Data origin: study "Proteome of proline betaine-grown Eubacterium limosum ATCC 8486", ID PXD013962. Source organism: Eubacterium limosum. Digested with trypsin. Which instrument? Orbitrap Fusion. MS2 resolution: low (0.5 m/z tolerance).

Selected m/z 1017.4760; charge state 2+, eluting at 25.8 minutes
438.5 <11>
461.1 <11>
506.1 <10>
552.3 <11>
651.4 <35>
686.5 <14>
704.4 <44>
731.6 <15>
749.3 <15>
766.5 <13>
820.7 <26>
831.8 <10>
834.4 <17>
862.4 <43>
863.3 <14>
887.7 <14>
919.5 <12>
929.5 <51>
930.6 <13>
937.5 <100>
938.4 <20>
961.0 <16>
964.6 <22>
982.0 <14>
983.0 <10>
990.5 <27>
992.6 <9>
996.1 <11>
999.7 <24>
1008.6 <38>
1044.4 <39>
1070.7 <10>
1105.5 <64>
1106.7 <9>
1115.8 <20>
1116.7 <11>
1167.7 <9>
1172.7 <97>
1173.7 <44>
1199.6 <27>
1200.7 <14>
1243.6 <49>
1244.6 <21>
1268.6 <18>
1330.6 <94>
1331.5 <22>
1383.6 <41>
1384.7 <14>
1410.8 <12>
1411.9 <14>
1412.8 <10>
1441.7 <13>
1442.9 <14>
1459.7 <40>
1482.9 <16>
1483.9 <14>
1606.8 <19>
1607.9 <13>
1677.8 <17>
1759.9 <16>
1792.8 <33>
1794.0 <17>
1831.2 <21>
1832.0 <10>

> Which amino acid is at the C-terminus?
K, that is, lysine.

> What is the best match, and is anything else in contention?
  IKDAFESAGADYDVNYAGK, probability 0.99

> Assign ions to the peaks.
438.5 is y4; 552.3 is y5; 651.4 is y6; 686.5 is b6-H2O; 704.4 is b6; 766.5 is y7; 834.4 is a8; 862.4 is b8; 863.3 is b8 isotope; 919.5 is b9; 929.5 is y8; 930.6 is y8 isotope; 961.0 is y18^2+; 990.5 is b10; 1008.6 is parent-H2O^2+; 1044.4 is y9; 1105.5 is b11; 1106.7 is b11 isotope; 1115.8 is y10; 1116.7 is y10 isotope; 1172.7 is y11; 1173.7 is y11 isotope; 1243.6 is y12; 1244.6 is y12 isotope; 1268.6 is b12; 1330.6 is y13; 1331.5 is y13 isotope; 1383.6 is b13; 1384.7 is b13 isotope; 1441.7 is y14-H2O; 1459.7 is y14; 1482.9 is b14; 1483.9 is b14 isotope; 1606.8 is y15; 1607.9 is y15 isotope; 1677.8 is y16; 1759.9 is b16; 1792.8 is y17; 1794.0 is y17 isotope

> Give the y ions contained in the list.
y4, y5, y6, y7, y8, y9, y10, y11, y12, y13, y14, y15, y16, y17 and y18.

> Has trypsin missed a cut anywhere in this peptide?
Uncut after K2; total 1.

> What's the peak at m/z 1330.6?
m/z 1330.6 = y13; the last 13 residues (SAGADYDVNYAGK), charge 1+.

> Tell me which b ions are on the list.
b6, b8, b9, b10, b11, b12, b13, b14 and b16.